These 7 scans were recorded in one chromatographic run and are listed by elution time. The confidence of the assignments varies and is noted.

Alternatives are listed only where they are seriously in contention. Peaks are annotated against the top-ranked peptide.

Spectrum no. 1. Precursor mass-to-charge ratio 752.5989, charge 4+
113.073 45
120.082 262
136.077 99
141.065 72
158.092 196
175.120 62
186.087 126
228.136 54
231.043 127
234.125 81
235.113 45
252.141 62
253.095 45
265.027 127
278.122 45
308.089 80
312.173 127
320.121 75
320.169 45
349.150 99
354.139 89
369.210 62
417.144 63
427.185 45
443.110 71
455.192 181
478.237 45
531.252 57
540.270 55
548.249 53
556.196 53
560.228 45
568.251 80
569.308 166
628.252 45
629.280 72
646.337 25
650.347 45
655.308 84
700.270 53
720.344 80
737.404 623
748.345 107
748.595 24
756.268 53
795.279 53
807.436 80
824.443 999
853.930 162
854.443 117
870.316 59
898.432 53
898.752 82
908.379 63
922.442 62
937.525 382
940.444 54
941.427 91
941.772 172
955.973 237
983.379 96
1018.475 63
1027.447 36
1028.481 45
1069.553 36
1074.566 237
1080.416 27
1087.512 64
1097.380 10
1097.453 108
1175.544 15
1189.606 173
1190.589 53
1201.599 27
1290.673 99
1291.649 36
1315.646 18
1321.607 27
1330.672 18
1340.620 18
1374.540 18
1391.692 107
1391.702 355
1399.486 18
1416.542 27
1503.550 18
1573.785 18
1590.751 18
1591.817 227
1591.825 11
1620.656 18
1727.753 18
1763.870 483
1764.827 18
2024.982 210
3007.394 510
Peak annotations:
  824.44 y8+
  737.40 y7+
  1763.87 y17+
  937.53 y9+
  1391.70 y13+
  120.08 imm. F
  955.97 y18++
  1074.57 y10+
  1591.82 y15+
  2024.98 y19+
  158.09 a2+
  455.19 internal-TTDH
  1189.61 y11+
  569.31 y5+
  853.93 y16++
  312.17 y2+
  186.09 b2+
  1097.45 b7+
  748.35 precursor-NH3++++
  136.08 imm. Y
  1290.67 y12+
  349.15 b3+
  983.38 b6+
  941.43 y23+++
  354.14 internal-TDH
  175.12 y1+
  369.21 y7++
  870.32 b5+
  228.14 internal-LN
  756.27 internal-AYC[Glutathione]L
  253.10 internal-DH
  1069.55 y20++
  1080.42 b7-NH3+
  1321.61 y22-NH3++
  1416.54 b10+
  748.60 precursor-NH3++++ 13C
  1573.79 y15-H2O+
Peptide call: NAYC[Glutathione]LLNFGDSITTDHISPAGSIHR - good
Elemental formula: C127H195N37O44S2
Theoretical neutral mass: 3006.3600 Da

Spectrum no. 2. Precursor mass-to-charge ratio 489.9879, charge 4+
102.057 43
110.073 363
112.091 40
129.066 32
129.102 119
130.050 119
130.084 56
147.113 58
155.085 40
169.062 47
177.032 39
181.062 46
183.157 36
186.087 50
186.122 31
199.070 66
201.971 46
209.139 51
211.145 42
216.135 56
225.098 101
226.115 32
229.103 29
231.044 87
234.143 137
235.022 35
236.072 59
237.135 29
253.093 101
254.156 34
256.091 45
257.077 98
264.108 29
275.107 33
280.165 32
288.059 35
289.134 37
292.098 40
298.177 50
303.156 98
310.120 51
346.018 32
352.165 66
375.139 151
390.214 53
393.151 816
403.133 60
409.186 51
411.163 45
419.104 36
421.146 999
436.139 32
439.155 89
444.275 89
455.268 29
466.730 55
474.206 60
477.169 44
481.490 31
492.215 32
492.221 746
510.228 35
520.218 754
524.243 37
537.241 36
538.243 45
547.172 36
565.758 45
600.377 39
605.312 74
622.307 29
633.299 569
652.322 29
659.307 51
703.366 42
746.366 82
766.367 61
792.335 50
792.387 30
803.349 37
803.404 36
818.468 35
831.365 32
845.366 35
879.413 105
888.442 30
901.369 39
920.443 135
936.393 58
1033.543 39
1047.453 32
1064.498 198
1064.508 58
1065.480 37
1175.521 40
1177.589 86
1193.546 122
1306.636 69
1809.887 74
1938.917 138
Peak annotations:
  421.15 b4-H2O+
  520.22 b5-H2O+
  633.30 b6-H2O+
  110.07 imm. H
  234.14 y2+
  1193.55 y8+
  129.10 y1-H2O+
  439.16 b4+
  444.28 y4+
  746.37 b7-H2O+
  1809.89 y14-H2O+
  1306.64 y9+
  147.11 y1+
  216.14 y2-H2O+
  130.08 y1-NH3+
  466.73 b9-NH3++
  298.18 internal-PLS
  169.06 b2-H2O+
  411.16 a4+
  1175.52 y8-H2O+
  600.38 y5+
  803.40 b8-H2O+
  280.17 internal-PLS-H2O
Peptide call: EGDHVIIGQC[Glutathione]RPLSK - good
Elemental formula: C80H133N25O28S2
Theoretical neutral mass: 1955.9193 Da

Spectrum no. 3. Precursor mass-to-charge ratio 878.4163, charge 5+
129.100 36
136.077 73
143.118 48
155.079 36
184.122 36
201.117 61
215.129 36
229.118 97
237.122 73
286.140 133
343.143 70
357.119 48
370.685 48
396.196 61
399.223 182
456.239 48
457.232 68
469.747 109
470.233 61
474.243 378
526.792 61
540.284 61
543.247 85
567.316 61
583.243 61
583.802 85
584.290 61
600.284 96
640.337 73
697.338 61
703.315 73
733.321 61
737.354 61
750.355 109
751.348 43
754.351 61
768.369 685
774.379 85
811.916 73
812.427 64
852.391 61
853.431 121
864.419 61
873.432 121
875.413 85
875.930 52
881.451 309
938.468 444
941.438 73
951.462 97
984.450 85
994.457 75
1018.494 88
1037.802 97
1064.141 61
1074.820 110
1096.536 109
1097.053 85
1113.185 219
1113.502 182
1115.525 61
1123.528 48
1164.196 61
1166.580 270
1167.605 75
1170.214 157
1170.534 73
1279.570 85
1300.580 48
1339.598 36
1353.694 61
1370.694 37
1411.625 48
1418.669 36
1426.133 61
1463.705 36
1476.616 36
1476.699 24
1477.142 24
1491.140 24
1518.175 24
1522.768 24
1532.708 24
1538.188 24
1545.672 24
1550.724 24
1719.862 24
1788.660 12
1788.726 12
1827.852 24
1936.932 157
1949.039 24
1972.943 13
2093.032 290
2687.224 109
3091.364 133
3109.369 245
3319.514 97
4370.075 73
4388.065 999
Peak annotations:
  4388.07 precursor+
  768.37 b9+
  938.47 b11+
  474.24 y4+
  881.45 b10+
  2093.03 y18+
  1166.58 b13+
  3109.37 y25+
  1113.19 y27+++
  399.22 internal-IGID
  1936.93 y16+
  286.14 internal-GID
  3091.36 y25-H2O+
  873.43 y8+
  1074.82 y26+++
  750.36 b9-H2O+
  1096.54 y19++
  2687.22 y21+
  469.75 b11++
  3319.51 y27-H2O+
  229.12 internal-ID
  600.28 b7+
  1018.49 y17++
  543.25 b6+
  583.80 b13++
  984.45 y23+++
  703.32 y6+
  136.08 imm. Y
  640.34 b14++
  811.92 y14++
  697.34 b8+
  396.20 b5-H2O+
  567.32 internal-PAIGID
  583.24 b7-NH3+
  584.29 y15+++
  864.42 b10-NH3+
  1115.53 y10+
  1353.69 y12-NH3+
  875.93 y15++
  1300.58 y20++
  751.35 b9-NH3+
  1370.69 y12+
  1518.18 y24-NH3++
Peptide call: GGNKGEGPAIGIDLGTTYSC[Glutathione]VGVWQHDRVEIVANDQGNR - good
Elemental formula: C183H287N57O65S2
Theoretical neutral mass: 4387.0346 Da

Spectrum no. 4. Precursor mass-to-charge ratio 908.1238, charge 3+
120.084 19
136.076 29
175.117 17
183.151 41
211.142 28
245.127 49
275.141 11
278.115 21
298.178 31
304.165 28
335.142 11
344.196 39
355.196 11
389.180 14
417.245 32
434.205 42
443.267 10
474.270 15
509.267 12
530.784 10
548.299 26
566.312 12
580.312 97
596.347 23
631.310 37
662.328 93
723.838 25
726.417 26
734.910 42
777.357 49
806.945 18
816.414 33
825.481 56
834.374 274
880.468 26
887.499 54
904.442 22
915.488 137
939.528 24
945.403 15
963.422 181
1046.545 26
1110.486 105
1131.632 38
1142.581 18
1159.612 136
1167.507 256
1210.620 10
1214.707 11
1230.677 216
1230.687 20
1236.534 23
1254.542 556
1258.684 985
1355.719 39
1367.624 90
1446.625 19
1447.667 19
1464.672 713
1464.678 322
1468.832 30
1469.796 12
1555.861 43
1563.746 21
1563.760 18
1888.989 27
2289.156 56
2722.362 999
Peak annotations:
  2722.36 precursor+
  1258.68 b11+
  1254.54 y11+
  1464.68 y13+
  834.37 y7+
  1167.51 y10+
  963.42 y8+
  915.49 b8+
  1159.61 b10+
  1110.49 y9+
  580.31 b10++
  662.33 y5+
  1367.62 y12+
  2289.16 y20+
  887.50 a8+
  777.36 y6+
  245.13 internal-PF
  1555.86 b14+
  434.21 b4+
  734.91 b13++
  183.15 internal-PI-CO
  1355.72 b12+
  344.20 internal-VPF
  631.31 internal-PISGFE
  816.41 b7+
  417.25 y3+
  298.18 internal-PIS
  1468.83 b13+
  136.08 imm. Y
  304.17 y2+
  211.14 internal-PI
  1888.99 b17+
  726.42 internal-PDK[Trimethyl]VPF
  880.47 b16++
  723.84 y13-H2O++
  1236.53 y11-H2O+
  904.44 y16++
  278.12 internal-YN
  1563.75 y14+
  1230.69 a11+
  1447.67 y13-NH3+
  1142.58 b10-NH3+
  806.95 b15++
  175.12 y1+
  945.40 y8-H2O+
  389.18 y6++
  355.20 internal-PISG
  443.27 internal-VPFV
Peptide call: VGYNPDK[Trimethyl]VPFVPISGFEGDNMIER - good
Elemental formula: C124H188N30O37S
Theoretical neutral mass: 2721.3472 Da

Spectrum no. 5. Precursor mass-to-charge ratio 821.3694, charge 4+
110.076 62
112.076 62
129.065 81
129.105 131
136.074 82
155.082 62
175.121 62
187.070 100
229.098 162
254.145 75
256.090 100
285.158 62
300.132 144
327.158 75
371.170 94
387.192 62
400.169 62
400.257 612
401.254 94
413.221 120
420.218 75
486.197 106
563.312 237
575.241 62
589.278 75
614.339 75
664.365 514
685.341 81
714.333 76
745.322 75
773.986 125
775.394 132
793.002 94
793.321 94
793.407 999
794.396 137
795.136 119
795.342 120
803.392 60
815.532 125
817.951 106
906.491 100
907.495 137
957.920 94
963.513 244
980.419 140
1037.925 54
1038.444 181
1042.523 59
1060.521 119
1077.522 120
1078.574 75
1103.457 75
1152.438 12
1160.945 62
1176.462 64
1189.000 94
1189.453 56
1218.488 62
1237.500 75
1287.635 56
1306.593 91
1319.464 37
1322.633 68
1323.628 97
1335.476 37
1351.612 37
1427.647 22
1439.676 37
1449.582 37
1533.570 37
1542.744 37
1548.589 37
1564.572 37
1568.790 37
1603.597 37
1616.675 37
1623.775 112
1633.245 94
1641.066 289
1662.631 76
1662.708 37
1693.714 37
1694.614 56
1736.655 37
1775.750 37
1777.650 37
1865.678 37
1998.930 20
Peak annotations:
  793.41 y7+
  400.26 y4+
  664.37 y6+
  963.51 y9+
  563.31 y5+
  300.13 b3+
  980.42 b15++
  775.39 y7-H2O+
  413.22 b4+
  1060.52 y10-NH3+
  906.49 y8+
  1323.63 y12+
  793.32 b12-H2O++
  1189.00 b19++
  1306.59 y12-NH3+
  136.07 imm. Y
  1103.46 b17++
  155.08 internal-PG
  285.16 internal-NIG
  1037.93 b16++
Peptide call: NNAIVC[Glutathione]NIGHFDNEIDMNGLETYPGVK - speculative

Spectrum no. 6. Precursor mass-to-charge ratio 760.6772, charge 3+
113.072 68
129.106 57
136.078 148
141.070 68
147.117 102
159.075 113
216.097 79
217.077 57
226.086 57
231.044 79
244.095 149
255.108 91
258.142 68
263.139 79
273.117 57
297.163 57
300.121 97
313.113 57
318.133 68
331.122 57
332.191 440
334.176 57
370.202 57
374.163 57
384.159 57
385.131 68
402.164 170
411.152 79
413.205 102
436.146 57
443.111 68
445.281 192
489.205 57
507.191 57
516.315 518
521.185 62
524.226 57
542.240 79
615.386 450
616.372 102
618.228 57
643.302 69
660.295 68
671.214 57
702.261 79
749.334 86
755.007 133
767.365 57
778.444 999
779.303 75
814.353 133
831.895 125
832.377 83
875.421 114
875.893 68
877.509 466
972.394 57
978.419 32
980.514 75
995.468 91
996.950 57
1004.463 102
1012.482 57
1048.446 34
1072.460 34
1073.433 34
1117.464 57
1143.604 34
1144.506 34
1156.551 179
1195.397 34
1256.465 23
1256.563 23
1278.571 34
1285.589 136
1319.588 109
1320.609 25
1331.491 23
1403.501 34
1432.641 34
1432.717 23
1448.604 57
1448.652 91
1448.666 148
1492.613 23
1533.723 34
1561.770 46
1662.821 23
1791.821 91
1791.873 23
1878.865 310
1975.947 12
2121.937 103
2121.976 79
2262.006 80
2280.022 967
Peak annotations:
  778.44 y7+
  2280.02 precursor+
  516.32 y5+
  877.51 y8+
  615.39 y6+
  332.19 y3+
  1878.87 y14+
  445.28 y4+
  402.16 b4+
  136.08 imm. Y
  1285.59 y9+
  755.01 precursor-NH3+++
  814.35 b8-H2O+
  831.90 y12++
  159.08 b2+
  2121.94 y16+
  1004.46 y15++
  255.11 b3-H2O+
  995.47 y15-H2O++
  1448.65 y10+
  1791.82 y13+
  832.38 b8+
  216.10 internal-TN
  263.14 internal-VY
  702.26 b7-NH3+
  643.30 y9++
  385.13 b4-NH3+
  258.14 y2-NH3+
  273.12 b3+
  313.11 internal-NES-H2O
  331.12 internal-NES
  334.18 internal-YVA
  618.23 b6+
  671.21 internal-YC[Glutathione]V
  1561.77 y11+
  1403.50 b10+
  978.42 b9-NH3+
Peptide call: GTNESETLYC[Glutathione]VYVAIGQK - good
Elemental formula: C96H150N24O36S2
Theoretical neutral mass: 2279.0086 Da

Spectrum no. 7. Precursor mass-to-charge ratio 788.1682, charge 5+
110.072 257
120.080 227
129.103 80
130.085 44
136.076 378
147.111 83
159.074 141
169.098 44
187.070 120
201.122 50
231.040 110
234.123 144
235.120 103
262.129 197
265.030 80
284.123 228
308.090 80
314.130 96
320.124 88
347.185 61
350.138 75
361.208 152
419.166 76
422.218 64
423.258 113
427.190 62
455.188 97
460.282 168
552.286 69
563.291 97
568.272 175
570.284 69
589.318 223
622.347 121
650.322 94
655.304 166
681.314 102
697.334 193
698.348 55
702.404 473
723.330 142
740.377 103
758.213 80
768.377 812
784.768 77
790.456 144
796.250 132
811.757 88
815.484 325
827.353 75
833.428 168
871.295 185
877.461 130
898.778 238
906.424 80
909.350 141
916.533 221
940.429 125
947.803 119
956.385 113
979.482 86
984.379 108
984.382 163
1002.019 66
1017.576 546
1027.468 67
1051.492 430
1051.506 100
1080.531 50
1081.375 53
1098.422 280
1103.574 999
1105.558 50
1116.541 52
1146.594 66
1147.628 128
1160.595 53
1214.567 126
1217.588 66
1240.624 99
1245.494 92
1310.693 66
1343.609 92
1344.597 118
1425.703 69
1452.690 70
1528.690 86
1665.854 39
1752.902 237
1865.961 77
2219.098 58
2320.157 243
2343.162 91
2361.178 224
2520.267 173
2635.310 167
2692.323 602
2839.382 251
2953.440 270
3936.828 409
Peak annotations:
  1103.57 y10+
  2692.32 y26+
  136.08 imm. Y
  1098.42 b7+
  2953.44 y28+
  110.07 imm. H
  2839.38 y27+
  2320.16 y22+
  1752.90 y17+
  120.08 imm. F
  871.30 b5+
  2520.27 y24+
  833.43 y16++
  2635.31 y25+
  790.46 y7+
  159.07 a2+
  877.46 y8+
  622.35 y5+
  187.07 b2+
  956.39 a6+
  423.26 y3+
  984.38 b6+
  740.38 y21+++
  235.12 internal-HP
  1240.62 y11+
  563.29 internal-PAGSIH
  455.19 internal-TTDH
  1245.49 b8+
  320.12 internal-FGD
  811.76 y23+++
  147.11 y1+
  129.10 y1-H2O+
  758.21 b4+
  784.77 precursor-NH3^5
  1865.96 y18+
  350.14 b3+
  552.29 y10++
  1002.02 y19++
  2219.10 y21+
  1160.60 y22++
  201.12 internal-SI
  130.09 y1-NH3+
  169.10 internal-PA
  1665.85 y16+
Peptide call: DAYC[Glutathione]LLNFGDSITTDHISPAGSIHPESPAAQYLK - good
Elemental formula: C171H258N44O59S2
Theoretical neutral mass: 3935.7982 Da

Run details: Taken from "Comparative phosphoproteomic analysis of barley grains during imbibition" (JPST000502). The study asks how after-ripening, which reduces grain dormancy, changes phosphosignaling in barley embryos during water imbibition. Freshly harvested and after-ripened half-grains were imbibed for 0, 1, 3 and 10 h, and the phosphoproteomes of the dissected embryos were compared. Embryos from imbibed half-grains were extracted in 8 M urea, digested with Lys-C and trypsin, and SDB-XC desalted. Phosphopeptides were enriched by HAMMOC titania tips and analysed by LC-MS/MS on a TripleTOF 5600. The sample: organism: Hordeum vulgare; strain: Golden Promise; material: embryo; extract: phosphopeptide enrichment (HAMMOC, titania). Cleaved with trypsin. Spectrometer: TripleTOF 5600.